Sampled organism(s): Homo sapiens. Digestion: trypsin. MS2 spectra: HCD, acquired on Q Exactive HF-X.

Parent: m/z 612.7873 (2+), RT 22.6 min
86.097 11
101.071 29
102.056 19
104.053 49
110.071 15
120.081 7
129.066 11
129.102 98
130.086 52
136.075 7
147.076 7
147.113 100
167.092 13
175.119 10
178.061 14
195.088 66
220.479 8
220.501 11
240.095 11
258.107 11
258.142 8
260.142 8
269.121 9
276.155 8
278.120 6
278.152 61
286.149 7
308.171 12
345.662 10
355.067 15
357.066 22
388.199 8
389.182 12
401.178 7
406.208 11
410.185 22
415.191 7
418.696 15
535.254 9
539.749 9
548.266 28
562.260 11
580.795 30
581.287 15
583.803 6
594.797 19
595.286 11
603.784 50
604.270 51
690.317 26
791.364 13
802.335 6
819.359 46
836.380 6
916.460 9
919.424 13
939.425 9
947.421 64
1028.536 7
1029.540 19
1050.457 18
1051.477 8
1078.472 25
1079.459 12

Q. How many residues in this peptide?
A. Its length is 9 residues.

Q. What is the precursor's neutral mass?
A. The value is 1223.560 Da, the product of (m/z − 1.00728) and 2.

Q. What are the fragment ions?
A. 101.071 [immonium Q], 102.056 [a1], 104.053 [immonium M], 120.081 [immonium F], 129.102 [y1-H2O], 130.086 [y1-NH3], 147.113 [y1], 240.095 [QE-H2O internal], 258.107 [QE internal], 260.142 [y2-H2O], 269.121 [b2-NH3], 278.152 [y2], 286.149 [b2], 345.662 [b5++], 388.199 [y3-H2O], 389.182 [y3-NH3], 401.178 [b6-H2O++], 406.208 [y3], 410.185 [b6++], 415.191 [b3], 535.254 [y4], 539.749 [y8-NH3++], 548.266 [y8++], 562.260 [b4], 603.784 [prec-H2O++], 604.270 [prec-NH3++], 690.317 [b5], 791.364 [a6], 802.335 [b6-NH3], 819.359 [b6], 919.424 [a7], 939.425 [y7], 947.421 [b7], 1078.472 [b8]

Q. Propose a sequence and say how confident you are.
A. EREFQEQMK (confidence 99%)